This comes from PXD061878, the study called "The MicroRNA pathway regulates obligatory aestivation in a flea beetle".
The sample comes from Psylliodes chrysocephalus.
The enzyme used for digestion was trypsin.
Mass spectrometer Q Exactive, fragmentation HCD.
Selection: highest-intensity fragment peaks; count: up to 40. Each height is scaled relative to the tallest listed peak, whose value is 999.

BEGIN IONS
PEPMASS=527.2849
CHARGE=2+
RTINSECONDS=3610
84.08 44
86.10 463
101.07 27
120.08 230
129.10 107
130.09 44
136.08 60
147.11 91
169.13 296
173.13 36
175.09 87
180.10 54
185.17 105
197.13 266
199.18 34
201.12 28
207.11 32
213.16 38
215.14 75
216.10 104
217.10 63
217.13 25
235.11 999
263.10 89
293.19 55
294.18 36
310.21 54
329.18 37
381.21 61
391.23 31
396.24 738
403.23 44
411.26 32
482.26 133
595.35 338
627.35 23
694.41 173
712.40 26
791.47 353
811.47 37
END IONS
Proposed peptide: DFPVITSFK
Estimated probability: 99%
Other possibilities: none found
Chemical formula: C51H76N10O14; Theoretical neutral mass: 1052.5542 Da; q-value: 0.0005; From protein: Enolase-phosphatase E1 (PSYICH_LOCUS10819, A0A9P0GIT0); Taxon: Psylliodes chrysocephalus; Measured neutral mass: 1052.555 Da
Explained peaks:
imm K-NH3	84.08
imm L/I	86.10
imm F	120.08
y1-H2O	129.10
y1-NH3	130.09
y1	147.11
internal-PV-CO	169.13
internal-VI-CO	185.17
internal-PV	197.13
internal-VI	213.16
internal-IT	215.14
a2	235.11
b2	263.10
y2	294.18
internal-PVI	310.21
y3	381.21
y7++	396.24
internal-PVIT	411.26
y4	482.26
y5	595.35
y6	694.41
y7	791.47